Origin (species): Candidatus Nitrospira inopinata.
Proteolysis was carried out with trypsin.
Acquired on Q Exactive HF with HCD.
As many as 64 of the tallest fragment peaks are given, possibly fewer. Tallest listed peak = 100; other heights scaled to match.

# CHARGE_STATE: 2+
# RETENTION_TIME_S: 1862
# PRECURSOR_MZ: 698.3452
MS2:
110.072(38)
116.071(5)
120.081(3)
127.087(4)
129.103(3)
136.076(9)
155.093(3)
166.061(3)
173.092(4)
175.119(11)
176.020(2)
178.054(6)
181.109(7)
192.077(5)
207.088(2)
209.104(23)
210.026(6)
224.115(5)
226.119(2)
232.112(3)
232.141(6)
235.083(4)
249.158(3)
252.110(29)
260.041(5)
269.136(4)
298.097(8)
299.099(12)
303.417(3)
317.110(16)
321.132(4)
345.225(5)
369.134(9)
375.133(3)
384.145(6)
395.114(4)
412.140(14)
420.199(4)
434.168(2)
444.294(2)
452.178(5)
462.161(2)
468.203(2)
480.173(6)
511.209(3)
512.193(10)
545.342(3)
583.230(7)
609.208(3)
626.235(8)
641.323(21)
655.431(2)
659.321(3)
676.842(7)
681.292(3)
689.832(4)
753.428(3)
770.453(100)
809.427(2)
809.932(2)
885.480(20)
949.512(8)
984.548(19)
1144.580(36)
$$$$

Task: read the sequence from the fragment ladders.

The precursor is at m/z 698.3452, its charge is 2+, and its neutral mass is 1394.676 Da.

For the y series, read from the C-terminus and start from water plus a proton (19.018):
y1 175.119: +156.101 = R
y2 232.141: +57.022 = G
y3 345.225: +113.084 = L/I
y4 444.294: +99.069 = V
y5 545.342: +101.048 = T
y7 770.453: +225.111 = a gap that fits P + Q (order open)
y8 885.480: +115.027 = D
y9 984.548: +99.068 = V
y10 1144.580: +160.032 = C(+57.02)
Last y ion to whole peptide (MH+): 251.10 = a gap that fits H + N (order open)

b series (read from the N-terminus; start 1.007, a proton):
b2 252.110: +251.103 = a gap that fits H + N (order open)
b3 412.140: +160.030 = C(+57.02)
b4 511.209: +99.069 = V
b5 626.235: +115.026 = D

These singly charged ions give only part of the sequence: [251.103]C[Carbamidomethyl]VD[225.111]TVLGR. Mass does not tell L from I, so L stands for either.

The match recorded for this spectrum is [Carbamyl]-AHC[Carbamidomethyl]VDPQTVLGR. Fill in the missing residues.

[Carbamyl]-AH weighs 251.102, for the gap of 251.103.
PQ weighs 225.111, for the gap of 225.111.
Its calculated mass is 1394.672 Da, and the precursor gives 1394.676.

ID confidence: fairly confident
Explained peaks: 110.072 H immonium, 175.119 y1, 224.115 a2, 226.119 int. PQ, 232.141 y2, 252.110 b2, 298.097 int. HC[Carbamidomethyl], 345.225 y3, 375.133 int. C[Carbamidomethyl]VD, 384.145 a3, 412.140 b3, 444.294 y4, 511.209 b4, 512.193 int. HC[Carbamidomethyl]VD, 545.342 y5, 626.235 b5, 641.323 y11²⁺, 689.832 precursor-NH3²⁺, 753.428 y7-NH3, 770.453 y7, 885.480 y8, 984.548 y9, 1144.580 y10